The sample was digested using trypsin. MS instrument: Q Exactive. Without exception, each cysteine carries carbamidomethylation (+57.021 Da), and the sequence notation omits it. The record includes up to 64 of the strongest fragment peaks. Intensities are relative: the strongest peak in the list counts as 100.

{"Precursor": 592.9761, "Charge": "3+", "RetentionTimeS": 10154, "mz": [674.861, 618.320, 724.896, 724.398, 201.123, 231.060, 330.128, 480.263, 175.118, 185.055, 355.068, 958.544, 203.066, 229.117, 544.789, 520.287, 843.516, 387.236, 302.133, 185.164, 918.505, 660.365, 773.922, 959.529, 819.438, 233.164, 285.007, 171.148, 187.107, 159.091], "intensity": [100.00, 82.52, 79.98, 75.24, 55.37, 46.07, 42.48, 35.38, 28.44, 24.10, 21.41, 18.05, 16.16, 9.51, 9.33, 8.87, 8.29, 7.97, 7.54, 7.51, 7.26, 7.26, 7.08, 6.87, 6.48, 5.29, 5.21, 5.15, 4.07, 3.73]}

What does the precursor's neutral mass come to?
1775.906 Da, which is the difference m/z − 1.00728 multiplied by 3.

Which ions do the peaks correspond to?
175.118 y1 +R; 387.236 y6^2; 959.529 y8 +GE; 480.263 y8^2; 544.789 y9^2 +E; 618.320 y10^2 +F; 674.861 y11^2 +I; 724.398 y12^2 +V; 773.922 y13^2 +V; 231.060 b2 +DD; 330.128 b3 +V; 203.066 a2; 302.133 a3; 201.123 internal-SL; 724.896 y12^2+i

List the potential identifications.
#1 DDVVIFEGELESLRR, 99%

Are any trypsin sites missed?
1 skipped, after R14.

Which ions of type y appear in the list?
y1, y6, y8, y9, y10, y11, y12 and y13.